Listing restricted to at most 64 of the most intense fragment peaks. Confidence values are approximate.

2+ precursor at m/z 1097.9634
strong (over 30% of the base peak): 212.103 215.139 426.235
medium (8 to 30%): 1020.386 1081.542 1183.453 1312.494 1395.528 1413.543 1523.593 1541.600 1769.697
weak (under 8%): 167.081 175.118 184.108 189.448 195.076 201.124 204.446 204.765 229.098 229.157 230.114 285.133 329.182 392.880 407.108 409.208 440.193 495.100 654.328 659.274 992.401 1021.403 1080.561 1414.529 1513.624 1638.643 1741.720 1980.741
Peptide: DLTC[Carbamidomethyl]MDFHYETQPMPNPV
Certainty: firm
Modified residues: carbamidomethylation on C4
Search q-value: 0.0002
Precursor neutral mass: 2193.912 Da
Cleavage: one end was not made by the enzyme
Order not shown by the fragments: D1-H8, P17-V18
Ions assigned: y2 at 215.139, PN internal at 212.103, y4 at 426.235, b12 at 1541.600, b10 at 1312.494, b8 at 1020.386, b9 at 1183.453, b12-H2O at 1523.593, b14 at 1769.697, b11-H2O at 1395.528, b11 at 1413.543, y6 at 654.328, y3 at 329.182, PN-CO internal at 184.108, a8 at 992.401, y4-NH3 at 409.208, b13 at 1638.643, PMPN internal at 440.193, PM internal at 229.098, C[Carbamidomethyl]MD internal at 407.108, a2 at 201.124, TQ internal at 230.114, FH internal at 285.133

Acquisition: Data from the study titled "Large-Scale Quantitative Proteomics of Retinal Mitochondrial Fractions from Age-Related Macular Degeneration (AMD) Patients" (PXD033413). The sample comes from Homo sapiens. Protease: trypsin. Source instrument: Orbitrap Fusion Lumos.